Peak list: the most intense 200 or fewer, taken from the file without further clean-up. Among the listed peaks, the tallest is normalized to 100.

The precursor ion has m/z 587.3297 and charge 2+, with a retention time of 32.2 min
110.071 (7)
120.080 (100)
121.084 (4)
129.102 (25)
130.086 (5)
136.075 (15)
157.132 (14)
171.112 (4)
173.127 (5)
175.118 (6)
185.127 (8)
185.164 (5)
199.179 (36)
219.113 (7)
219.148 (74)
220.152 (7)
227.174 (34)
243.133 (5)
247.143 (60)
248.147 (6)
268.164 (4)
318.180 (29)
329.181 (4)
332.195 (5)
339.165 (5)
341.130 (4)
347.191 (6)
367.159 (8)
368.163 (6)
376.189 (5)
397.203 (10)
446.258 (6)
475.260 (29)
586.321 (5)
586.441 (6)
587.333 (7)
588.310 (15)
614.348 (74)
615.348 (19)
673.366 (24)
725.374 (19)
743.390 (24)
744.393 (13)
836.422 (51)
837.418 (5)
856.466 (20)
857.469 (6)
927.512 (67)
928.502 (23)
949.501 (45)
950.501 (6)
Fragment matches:
347.191: y3 +EAK
446.258: y4 +V
614.348: y6 +PA
743.390: y7 +E
856.466: y8 +I
927.512: y9 +A
247.143: b2 +VF
318.180: b3 +A
129.102: y1-H2O
130.086: y1-NH3
329.181: y3-H2O
725.374: y7-H2O
219.148: a2
157.132: int(AI-CO)
171.112: int(AV)
185.127: int(AI)
219.113: int(FA)
243.133: int(IE)
268.164: int(PAV)
332.195: int(FAI)
397.203: int(EPAV)
120.080: imm. F
121.084: imm. F 13C
220.152: a2 13C
248.147: b2 13C
615.348: y6 13C
744.393: y7 13C
857.469: y8 13C
Best candidate: VFAIEPAVEAK
How sure: confident
PTMs: none; Calculated mass: 1172.6441 Da; Bonds covered: 6 of 10; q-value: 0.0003; Protein: Iron(III) ABC transporter, periplasmic iron-compound-binding protein (VC_A0227, Q9KMU2); Protein positions: 176-186; Organism: Vibrio cholerae

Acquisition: Biological source: Vibrio cholerae O1 biovar El Tor str. N16961. Experimental condition: material: cell lysate immunoprecipitate; genotype: wild type with empty vector control; treatment: anti-FLAG pull-down; medium: LB; time: mid-log phase. The protease here was trypsin. The measurements used Q Exactive Plus as the mass spectrometer and HCD for fragmentation.